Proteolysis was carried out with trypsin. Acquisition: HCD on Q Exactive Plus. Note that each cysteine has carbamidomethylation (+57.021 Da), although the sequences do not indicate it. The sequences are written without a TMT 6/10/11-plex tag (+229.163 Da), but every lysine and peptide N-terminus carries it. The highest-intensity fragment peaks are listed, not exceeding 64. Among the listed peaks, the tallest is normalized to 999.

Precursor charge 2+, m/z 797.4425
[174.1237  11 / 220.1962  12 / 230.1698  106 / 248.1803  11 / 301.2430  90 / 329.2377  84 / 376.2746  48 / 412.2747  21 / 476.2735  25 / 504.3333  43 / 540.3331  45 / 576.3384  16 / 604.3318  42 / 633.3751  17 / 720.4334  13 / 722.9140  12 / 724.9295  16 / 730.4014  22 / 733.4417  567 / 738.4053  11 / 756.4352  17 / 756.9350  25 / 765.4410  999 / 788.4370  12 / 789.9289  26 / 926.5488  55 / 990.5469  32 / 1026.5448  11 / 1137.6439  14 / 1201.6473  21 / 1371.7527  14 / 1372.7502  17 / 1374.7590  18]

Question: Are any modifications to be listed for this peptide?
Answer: Yes. To report: oxidation on M2 and oxidation on M5.

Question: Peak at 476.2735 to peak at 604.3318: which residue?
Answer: gap=128.0583; residue=glutamine (Q); residue mass=128.0586

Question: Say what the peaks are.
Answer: 230.1698 [whole tag], 301.2430 [a1], 329.2377 [b1], 376.2746 [y1], 412.2747 [b2-CH4SO], 476.2735 [b2], 504.3333 [y2], 540.3331 [b3-CH4SO], 576.3384 [a3], 604.3318 [b3], 633.3751 [y3], 765.4410 [precursor-CH4SO++], 788.4370 [precursor-H2O++], 926.5488 [y6-CH4SO], 990.5469 [y6], 1026.5448 [b7-CH4SO], 1201.6473 [y8-CH4SO]

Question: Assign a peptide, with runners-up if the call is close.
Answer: VM[Oxidation]QPM[Oxidation]LEQK
Certainty: very high, 99%

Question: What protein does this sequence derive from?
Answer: Pyruvate:ferredoxin oxidoreductase (nifJ, A0ABX6NC80), residues 639 to 647.